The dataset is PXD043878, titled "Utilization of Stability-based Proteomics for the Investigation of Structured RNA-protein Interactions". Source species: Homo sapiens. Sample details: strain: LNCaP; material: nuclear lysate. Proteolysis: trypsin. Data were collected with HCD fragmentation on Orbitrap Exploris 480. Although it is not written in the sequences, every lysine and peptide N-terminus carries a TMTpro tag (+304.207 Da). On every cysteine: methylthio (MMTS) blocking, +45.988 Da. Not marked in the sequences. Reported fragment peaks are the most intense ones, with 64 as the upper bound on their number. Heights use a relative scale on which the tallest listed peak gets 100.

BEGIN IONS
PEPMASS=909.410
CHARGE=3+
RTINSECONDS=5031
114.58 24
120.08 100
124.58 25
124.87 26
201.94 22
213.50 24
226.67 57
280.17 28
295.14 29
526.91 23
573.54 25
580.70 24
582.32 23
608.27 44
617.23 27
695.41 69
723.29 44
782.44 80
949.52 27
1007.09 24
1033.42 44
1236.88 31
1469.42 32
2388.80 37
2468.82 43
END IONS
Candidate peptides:
- YNLSPSIFFCATPPDDGNLCR, 90%
Modifications: only the fixed ones
Molecular formula: C113[13C]7H181N27[15N]2O35S4
Theoretical neutral mass: 2725.2333 Da
Protein match: Sorbitol dehydrogenase (SORD, Q00796)
Precursor neutral mass: 2725.208 Da
What each peak is:
y5 608.27
y6 723.29
b2 582.32
b3 695.41
b4 782.44
immonium F 120.08